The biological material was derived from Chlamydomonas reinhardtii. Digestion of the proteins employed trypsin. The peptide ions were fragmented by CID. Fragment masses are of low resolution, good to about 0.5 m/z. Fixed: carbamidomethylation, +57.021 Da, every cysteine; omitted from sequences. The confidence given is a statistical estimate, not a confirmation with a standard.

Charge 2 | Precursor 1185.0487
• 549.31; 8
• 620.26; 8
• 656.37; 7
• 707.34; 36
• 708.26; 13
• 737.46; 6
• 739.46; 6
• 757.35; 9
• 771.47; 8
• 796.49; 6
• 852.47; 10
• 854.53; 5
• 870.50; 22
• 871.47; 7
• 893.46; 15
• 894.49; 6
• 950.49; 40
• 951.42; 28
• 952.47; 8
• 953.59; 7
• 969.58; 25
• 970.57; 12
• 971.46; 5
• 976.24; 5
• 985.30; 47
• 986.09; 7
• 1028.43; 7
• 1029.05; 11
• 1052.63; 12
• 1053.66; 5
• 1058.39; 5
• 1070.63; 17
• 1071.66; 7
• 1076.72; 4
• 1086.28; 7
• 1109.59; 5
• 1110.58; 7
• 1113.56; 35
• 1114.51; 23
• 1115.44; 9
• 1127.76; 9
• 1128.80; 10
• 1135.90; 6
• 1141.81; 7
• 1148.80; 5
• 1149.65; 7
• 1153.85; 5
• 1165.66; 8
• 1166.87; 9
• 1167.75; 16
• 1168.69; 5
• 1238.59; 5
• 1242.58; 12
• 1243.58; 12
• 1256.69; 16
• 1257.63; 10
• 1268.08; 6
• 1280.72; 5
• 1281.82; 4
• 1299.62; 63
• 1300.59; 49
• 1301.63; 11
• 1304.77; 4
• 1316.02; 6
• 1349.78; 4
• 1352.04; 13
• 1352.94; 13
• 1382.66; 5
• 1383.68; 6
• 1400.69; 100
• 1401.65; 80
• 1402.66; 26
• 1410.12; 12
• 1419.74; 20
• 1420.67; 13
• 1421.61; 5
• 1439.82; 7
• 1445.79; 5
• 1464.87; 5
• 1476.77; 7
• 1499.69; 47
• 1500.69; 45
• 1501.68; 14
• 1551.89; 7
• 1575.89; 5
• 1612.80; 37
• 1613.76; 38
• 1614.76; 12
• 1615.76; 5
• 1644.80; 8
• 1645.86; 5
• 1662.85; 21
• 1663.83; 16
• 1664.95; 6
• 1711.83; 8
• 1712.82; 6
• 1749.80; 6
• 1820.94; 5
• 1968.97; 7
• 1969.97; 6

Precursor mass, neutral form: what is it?
2368.083 Da; that is (m/z − 1.00728) times 2.

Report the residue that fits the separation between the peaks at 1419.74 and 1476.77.
The gap comes to 57.03. The residue that fits is glycine (G), residue mass 57.02.

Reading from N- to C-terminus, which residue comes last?
Arginine, i.e. R.

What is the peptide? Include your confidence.
VVDSPCVLVTGEYGWSANMER, probability 99%

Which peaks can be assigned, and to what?
549.31 y4; 620.26 y5; 707.34 y6; 708.26 y6 M+1; 739.46 b7-H2O; 757.35 b7; 852.47 b8-H2O; 870.50 b8; 871.47 b8 M+1; 893.46 y7; 894.49 y7 M+1; 950.49 y8; 951.42 y8 M+1; 969.58 b9; 970.57 b9 M+1; 985.30 y17^2; 1052.63 b10-H2O; 1053.66 b10-H2O M+1; 1070.63 b10; 1071.66 b10 M+1; 1109.59 b11-H2O; 1113.56 y9; 1114.51 y9 M+1; 1127.76 b11; 1238.59 b12-H2O; 1242.58 y10; 1243.58 y10 M+1; 1256.69 b12; 1257.63 b12 M+1; 1299.62 y11; 1300.59 y11 M+1; 1382.66 y12-H2O; 1383.68 y12-NH3; 1400.69 y12; 1401.65 y12 M+1; 1419.74 b13; 1420.67 b13 M+1; 1476.77 b14; 1499.69 y13; 1500.69 y13 M+1; 1612.80 y14; 1613.76 y14 M+1; 1644.80 b15-H2O; 1662.85 b15; 1663.83 b15 M+1; 1711.83 y15; 1712.82 y15 M+1; 1749.80 b16; 1820.94 b17; 1968.97 y17; 1969.97 y17 M+1

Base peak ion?
The ion observed at m/z 1400.69 is y12. It represents the last 12 residues (TGEYGWSANMER), charge 1+.

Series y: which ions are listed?
y4, y5, y6, y7, y8, y9, y10, y11, y12, y13, y14, y15 and y17.